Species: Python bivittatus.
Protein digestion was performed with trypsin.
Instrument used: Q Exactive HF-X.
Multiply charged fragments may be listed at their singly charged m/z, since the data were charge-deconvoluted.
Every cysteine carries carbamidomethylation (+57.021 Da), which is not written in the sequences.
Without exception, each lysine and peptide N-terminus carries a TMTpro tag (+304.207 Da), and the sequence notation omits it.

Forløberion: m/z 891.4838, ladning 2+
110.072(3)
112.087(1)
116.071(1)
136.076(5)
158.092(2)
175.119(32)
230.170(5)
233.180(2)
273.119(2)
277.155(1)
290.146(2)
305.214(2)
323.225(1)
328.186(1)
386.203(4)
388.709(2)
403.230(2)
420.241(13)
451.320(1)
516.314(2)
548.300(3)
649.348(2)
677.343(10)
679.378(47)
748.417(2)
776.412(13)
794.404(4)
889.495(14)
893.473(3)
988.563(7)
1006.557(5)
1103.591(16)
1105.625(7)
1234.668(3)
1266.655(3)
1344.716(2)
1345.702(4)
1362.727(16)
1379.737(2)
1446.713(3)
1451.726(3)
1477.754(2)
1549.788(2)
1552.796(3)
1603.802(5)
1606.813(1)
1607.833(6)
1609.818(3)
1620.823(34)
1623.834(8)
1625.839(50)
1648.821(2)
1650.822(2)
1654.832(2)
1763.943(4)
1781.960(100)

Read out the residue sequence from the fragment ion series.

Precursor m/z 891.4838 at 2+ works out to 1780.953 Da neutral mass.

With water plus a proton (19.018) as the starting point, the y ladder from the C-terminus reads:
y1 175.119: +156.101 = R
y2 290.146: +115.027 = D
y3 403.230: +113.084 = L/I
y4 516.314: +113.084 = L/I
y5 679.378: +163.064 = Y
y6 794.404: +115.026 = D
y7 893.473: +99.069 = V
y8 1006.557: +113.084 = L/I
y9 1105.625: +99.068 = V
y10 1234.668: +129.043 = E
y11 1362.727: +128.059 = Q
End of the y ladder to MH+: 419.23 = D with the terminal +304.21

Beginning at a proton (1.007), read the b ions from the N-terminus:
b1 420.241: +419.234 = D with the terminal +304.21
b2 548.300: +128.059 = Q
b3 677.343: +129.043 = E
b4 776.412: +99.069 = V
b5 889.495: +113.083 = L/I
b6 988.563: +99.068 = V
b7 1103.591: +115.028 = D
b8 1266.655: +163.064 = Y
b9 1379.737: +113.082 = L/I
Delta mass, final b ion to full peptide (MH+ minus water): 384.21 = unidentified residues

The matched peptide reads DQEVLVDYILDR and has a calculated mass of 1780.953 Da. The steps do not tell L from I, so the letters chosen there are not shown by the ladders.

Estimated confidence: 0.99
Ion assignments:
| m/z | ion |
|---|---|
| 112.087 | imm R-NH3 |
| 136.076 | imm Y |
| 158.092 | y1-NH3 |
| 175.119 | y1 |
| 273.119 | y2-NH3 |
| 277.155 | internal-YI |
| 290.146 | y2 |
| 305.214 | tag ion |
| 328.186 | internal-LVD |
| 386.203 | y3-NH3 |
| 403.230 | y3 |
| 420.241 | b1 |
| 516.314 | y4 |
| 548.300 | b2 |
| 649.348 | a3 |
| 677.343 | b3 |
| 679.378 | y5 |
| 748.417 | a4 |
| 776.412 | b4 |
| 794.404 | y6 |
| 889.495 | b5 |
| 893.473 | y7 |
| 988.563 | b6 |
| 1006.557 | y8 |
| 1103.591 | b7 |
| 1105.625 | y9 |
| 1234.668 | y10 |
| 1266.655 | b8 |
| 1344.716 | y11-H2O |
| 1345.702 | y11-NH3 |
| 1362.727 | y11 |
| 1379.737 | b9 |
| 1781.960 | p |